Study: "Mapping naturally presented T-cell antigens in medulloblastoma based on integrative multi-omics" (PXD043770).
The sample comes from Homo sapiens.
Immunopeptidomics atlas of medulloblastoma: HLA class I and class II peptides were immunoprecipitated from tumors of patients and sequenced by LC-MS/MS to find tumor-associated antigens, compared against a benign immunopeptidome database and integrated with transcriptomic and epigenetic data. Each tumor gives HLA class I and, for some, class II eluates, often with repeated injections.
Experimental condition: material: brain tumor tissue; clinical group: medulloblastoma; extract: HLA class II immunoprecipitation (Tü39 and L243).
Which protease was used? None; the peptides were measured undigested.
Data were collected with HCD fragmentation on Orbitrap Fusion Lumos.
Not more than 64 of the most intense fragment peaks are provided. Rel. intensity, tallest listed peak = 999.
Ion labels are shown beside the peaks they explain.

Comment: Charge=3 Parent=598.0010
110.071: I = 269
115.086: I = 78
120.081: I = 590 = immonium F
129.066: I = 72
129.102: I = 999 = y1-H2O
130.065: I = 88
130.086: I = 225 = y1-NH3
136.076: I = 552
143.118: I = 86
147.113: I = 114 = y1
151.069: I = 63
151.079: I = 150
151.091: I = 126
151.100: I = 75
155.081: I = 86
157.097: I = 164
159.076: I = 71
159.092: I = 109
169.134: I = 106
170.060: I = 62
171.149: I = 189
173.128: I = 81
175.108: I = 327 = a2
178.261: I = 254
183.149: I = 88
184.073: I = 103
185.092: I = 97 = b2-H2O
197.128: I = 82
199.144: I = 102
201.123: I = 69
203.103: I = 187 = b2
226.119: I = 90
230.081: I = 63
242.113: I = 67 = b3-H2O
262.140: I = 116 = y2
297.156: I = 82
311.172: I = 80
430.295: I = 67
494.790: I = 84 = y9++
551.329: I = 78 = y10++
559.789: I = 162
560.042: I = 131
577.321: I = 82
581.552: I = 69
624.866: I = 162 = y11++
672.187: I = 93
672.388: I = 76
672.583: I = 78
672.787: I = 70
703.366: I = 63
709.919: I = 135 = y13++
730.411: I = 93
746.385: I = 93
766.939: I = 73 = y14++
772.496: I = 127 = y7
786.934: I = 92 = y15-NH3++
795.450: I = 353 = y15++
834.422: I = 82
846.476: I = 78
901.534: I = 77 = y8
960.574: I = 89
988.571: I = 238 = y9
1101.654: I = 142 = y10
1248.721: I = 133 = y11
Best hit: TTGNGLFLSEGLKLVDK
How sure: secure, 99%
Modifications: none; Chemical formula: C80H134N20O26; Calculated mass: 1790.9778 Da; Share of listed intensity explained: 48%; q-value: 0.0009; Protein: Alpha-1-antitrypsin (SERPINA1, P01009); Location: 137-153